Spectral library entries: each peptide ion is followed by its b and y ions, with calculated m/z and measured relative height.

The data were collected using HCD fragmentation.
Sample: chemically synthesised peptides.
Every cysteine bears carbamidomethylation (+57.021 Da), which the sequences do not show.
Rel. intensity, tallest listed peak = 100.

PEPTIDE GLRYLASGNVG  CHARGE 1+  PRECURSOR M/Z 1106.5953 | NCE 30
171.113 (21) <b2+>, 327.214 (100) <b3+>, 490.277 (26) <b4+>, 603.361 (21) <b5+>
761.430 (20) <b7+>, 818.452 (19) <b8+>, 932.495 (50) <b9+>, 936.490 (33) <y9+>
1031.563 (41) <b10+>, 1049.574 (37) <y10+>

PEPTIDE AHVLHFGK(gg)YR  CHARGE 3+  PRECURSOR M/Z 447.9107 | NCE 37
175.119 (22) <y1+>, 209.103 (95) <b2+>, 279.661 (7) <b5++>, 290.664 (2) <y3++>
308.172 (65) <b3+>, 338.182 (19) <y2+>, 392.709 (4) <y5++>, 421.256 (18) <b4+>
461.238 (43) <y6++>, 517.780 (5) <y7++>, 558.315 (5) <b5+>, 567.314 (3) <y8++>
580.320 (31) <y3+>, 637.342 (100) <y4+>, 784.410 (82) <y5+>, 921.469 (16) <y6+>
1034.553 (7) <y7+>

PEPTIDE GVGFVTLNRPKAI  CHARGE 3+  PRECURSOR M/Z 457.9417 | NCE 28
132.102 (4) <y1+>, 157.097 (37) <b2+>, 203.139 (6) <y2+>, 214.119 (8) <b3+>
361.187 (2) <b4+>, 406.261 (5) <y7++>, 428.287 (6) <y4+>, 456.785 (33) <y8++>
506.319 (44) <y9++>, 579.853 (10) <y10++>, 584.388 (4) <y5+>, 608.364 (100) <y11++>
698.431 (18) <y6+>, 788.430 (4) <b8+>, 811.515 (14) <y7+>, 912.562 (29) <y8+>
1011.631 (6) <y9+>

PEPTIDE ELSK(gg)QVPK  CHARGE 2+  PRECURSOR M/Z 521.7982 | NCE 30
147.113 (11) <y1+>, 243.134 (9) <b2+>, 244.166 (100) <y2+>, 343.234 (12) <y3+>
357.219 (3) <y5++>, 400.735 (19) <y6++>, 457.277 (7) <y7++>, 471.293 (13) <y4+>
572.304 (1) <b4+>, 700.362 (2) <b5+>, 713.430 (10) <y5+>, 799.431 (7) <b6+>
800.462 (48) <y6+>, 913.547 (1) <y7+>